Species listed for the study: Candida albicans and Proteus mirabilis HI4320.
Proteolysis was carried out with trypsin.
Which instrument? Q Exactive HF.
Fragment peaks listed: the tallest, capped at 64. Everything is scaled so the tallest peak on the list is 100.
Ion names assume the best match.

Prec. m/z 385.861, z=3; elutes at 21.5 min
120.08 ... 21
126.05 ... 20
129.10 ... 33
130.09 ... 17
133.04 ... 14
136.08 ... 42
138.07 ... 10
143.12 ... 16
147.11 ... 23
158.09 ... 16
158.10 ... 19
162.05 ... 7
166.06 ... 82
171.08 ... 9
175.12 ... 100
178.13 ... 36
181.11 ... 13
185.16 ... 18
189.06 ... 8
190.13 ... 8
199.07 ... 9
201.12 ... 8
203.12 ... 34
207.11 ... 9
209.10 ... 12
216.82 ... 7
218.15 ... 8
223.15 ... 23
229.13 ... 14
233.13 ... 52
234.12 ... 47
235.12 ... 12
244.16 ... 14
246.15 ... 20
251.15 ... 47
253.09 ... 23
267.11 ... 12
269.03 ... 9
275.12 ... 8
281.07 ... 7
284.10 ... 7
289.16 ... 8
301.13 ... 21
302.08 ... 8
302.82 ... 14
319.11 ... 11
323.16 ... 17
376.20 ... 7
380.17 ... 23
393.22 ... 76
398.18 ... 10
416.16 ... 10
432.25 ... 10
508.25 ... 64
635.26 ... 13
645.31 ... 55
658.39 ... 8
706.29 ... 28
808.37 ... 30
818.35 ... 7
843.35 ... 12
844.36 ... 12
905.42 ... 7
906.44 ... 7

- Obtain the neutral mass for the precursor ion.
  1154.561 Da. Working: subtract the proton mass 1.00728 from the m/z, then multiply by 3.

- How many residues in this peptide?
  Residues: 9.

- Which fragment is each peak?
  - 175.12: y1 +R
- 246.15: y2 +A
- 393.22: y3 +F
- 508.25: y4 +D
- 645.31: y5 +H
- 323.16: y5^2
- 808.37: y6 +Y
- 905.42: y7 +P
- 251.15: b2 +IH
- 158.09: y1-NH3
- 229.13: y2-NH3
- 376.20: y3-NH3
- 223.15: a2
- 398.18: internal-HPY
- 416.16: internal-YHD
- 120.08: F immonium
- 136.08: Y immonium

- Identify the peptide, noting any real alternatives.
  IHPYHDFAR
Reliability: secure

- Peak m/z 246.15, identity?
  m/z 246.15 represents y2, namely the last 2 residues (AR), charge 1+.

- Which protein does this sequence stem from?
  Flagellar motor switch protein FliM (fliM, B4EYM2, Proteus mirabilis), residues 94 to 102.

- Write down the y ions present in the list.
  y1, y2, y3, y4, y5, y6 and y7.